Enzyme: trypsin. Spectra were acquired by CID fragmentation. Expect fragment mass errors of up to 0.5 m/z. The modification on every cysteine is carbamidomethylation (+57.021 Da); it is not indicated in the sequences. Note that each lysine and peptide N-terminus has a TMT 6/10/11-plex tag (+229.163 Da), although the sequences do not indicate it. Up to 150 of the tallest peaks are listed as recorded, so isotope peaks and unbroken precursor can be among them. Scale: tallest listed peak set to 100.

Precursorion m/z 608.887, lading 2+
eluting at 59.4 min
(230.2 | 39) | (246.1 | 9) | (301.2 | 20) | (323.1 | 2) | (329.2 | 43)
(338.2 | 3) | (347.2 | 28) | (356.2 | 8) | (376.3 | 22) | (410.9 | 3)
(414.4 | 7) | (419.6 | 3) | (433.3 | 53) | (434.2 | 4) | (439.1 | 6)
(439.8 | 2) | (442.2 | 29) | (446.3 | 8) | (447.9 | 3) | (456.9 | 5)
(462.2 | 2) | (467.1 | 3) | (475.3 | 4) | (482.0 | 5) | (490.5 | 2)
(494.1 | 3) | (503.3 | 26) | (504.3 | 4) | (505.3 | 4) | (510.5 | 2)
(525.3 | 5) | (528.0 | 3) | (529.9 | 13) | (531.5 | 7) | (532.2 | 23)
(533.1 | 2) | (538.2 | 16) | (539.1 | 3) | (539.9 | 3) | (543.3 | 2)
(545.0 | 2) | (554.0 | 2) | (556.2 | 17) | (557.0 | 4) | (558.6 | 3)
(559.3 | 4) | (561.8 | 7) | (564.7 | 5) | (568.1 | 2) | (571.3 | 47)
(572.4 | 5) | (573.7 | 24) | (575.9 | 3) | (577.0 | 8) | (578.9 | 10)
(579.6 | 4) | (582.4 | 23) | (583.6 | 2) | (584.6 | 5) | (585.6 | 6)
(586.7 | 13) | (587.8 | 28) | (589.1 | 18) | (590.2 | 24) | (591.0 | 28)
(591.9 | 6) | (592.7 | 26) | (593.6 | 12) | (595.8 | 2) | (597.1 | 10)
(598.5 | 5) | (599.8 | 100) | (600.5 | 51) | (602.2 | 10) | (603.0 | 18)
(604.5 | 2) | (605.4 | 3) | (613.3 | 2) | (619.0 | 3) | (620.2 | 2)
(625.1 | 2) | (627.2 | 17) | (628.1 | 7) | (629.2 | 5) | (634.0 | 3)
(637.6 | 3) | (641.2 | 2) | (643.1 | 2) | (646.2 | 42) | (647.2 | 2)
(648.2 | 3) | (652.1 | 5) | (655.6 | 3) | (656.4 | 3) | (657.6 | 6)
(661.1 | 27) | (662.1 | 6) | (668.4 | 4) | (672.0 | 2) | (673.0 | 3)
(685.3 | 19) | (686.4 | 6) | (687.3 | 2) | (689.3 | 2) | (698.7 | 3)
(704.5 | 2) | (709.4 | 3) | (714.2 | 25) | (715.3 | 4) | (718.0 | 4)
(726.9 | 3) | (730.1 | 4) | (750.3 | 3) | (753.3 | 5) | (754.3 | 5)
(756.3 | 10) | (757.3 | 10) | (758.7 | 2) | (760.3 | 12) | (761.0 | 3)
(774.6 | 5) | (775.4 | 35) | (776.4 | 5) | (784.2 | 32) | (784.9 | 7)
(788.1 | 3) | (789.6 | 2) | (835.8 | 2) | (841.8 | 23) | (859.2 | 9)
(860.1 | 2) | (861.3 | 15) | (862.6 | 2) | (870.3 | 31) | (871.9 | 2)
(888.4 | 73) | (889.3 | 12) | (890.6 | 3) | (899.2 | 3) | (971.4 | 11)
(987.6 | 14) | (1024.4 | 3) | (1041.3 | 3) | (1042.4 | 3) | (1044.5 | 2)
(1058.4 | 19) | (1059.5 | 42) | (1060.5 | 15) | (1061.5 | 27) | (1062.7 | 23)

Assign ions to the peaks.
{"376.3": "y1 +K", "433.3": "y2 +G", "532.2": "y3 +V", "646.2": "y4 +N", "775.4": "y5 +E", "888.4": "y6 +I", "329.2": "b1 +V", "442.2": "b2 +I", "571.3": "b3 +E", "685.3": "b4 +N", "301.2": "a1", "543.3": "a3", "599.8": "precursor-H2O^2+", "434.2": "y2 13C", "533.1": "y3 13C", "572.4": "b3 13C", "647.2": "y4 13C", "686.4": "b4 13C", "776.4": "y5 13C", "889.3": "y6 13C"}

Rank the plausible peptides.
VIENVGK (99%)

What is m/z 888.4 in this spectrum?
It is y6 at m/z 888.4: the last 6 residues (IENVGK), charge 1+.

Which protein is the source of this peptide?
Cytochrome b5 reductase 4 (Cyb5r4, Q3TDX8), residues 240 to 246.

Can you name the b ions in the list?
b1, b2, b3 and b4.

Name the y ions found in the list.
y1, y2, y3, y4, y5 and y6.